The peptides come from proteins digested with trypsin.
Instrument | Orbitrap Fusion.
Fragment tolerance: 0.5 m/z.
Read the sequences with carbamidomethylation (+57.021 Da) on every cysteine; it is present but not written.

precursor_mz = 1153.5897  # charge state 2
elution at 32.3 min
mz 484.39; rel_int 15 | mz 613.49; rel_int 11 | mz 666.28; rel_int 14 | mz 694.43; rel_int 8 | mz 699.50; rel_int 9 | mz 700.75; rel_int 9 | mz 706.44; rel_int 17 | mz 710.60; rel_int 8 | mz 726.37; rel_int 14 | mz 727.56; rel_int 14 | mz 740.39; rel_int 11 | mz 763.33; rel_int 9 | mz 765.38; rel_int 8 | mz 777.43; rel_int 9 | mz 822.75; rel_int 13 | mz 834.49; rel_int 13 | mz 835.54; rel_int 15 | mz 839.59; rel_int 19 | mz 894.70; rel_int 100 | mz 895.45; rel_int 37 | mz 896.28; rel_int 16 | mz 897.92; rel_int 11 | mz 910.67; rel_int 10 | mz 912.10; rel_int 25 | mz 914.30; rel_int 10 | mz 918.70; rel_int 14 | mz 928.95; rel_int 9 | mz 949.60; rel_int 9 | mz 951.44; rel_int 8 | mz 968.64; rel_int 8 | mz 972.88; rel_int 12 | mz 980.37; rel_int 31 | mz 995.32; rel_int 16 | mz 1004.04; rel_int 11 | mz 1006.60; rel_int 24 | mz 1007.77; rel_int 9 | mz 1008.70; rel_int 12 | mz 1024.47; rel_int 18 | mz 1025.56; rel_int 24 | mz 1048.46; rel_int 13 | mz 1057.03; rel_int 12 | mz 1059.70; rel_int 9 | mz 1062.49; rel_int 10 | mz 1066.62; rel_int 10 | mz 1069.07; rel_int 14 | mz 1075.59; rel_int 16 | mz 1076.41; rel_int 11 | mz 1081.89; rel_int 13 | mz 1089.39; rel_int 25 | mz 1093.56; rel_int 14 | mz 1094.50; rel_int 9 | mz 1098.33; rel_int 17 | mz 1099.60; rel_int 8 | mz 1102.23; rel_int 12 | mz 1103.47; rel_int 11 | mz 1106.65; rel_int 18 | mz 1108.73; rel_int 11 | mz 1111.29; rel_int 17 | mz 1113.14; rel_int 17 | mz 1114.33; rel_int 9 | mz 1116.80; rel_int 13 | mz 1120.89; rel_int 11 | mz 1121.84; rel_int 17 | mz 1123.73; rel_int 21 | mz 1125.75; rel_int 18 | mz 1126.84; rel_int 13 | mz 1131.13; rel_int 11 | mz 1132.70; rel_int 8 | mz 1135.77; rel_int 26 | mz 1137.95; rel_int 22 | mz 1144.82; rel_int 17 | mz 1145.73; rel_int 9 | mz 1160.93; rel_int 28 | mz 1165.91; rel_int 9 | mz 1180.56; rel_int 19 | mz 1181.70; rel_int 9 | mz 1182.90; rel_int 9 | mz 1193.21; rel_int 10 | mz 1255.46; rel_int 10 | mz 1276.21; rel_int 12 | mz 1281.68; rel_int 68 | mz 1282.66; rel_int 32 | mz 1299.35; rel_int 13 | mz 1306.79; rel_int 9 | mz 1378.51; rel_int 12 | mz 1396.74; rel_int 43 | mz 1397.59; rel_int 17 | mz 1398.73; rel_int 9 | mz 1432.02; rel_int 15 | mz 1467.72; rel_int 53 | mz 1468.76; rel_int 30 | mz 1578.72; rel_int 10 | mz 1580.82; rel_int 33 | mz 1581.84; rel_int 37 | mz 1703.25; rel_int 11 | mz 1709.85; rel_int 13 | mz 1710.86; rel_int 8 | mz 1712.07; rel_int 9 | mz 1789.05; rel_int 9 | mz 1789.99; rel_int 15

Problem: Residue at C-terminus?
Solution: Arginine (R).

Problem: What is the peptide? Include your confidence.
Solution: VAAEILEIADTSSGDKTSLETR [99%]

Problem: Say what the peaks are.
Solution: y6 (706.44), y7 (834.49), y8 (949.60), y9 (1006.60), y10 (1093.56), y11 (1180.56), y12 (1281.68), y13 (1396.74), y14 (1467.72), y15 (1580.82), y16 (1709.85), y17²⁺ (912.10), y18²⁺ (968.64), b5 (484.39), b7 (726.37), b8 (839.59), b9 (910.67), b10 (1025.56), b18 (1789.05), b18²⁺ (895.45), y10-H2O (1075.59), b11-H2O (1108.73), precursor-H2O²⁺ (1144.82), y9 isotope (1007.77), y10-H2O isotope (1076.41), y10 isotope (1094.50), y11 isotope (1181.70), y12 isotope (1282.66), y13 isotope (1397.59), y14 isotope (1468.76), y15 isotope (1581.84), y16 isotope (1710.86)

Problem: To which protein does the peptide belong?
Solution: Annexin (ANXA6, A0A3Q2HQZ9), residues 525 to 546.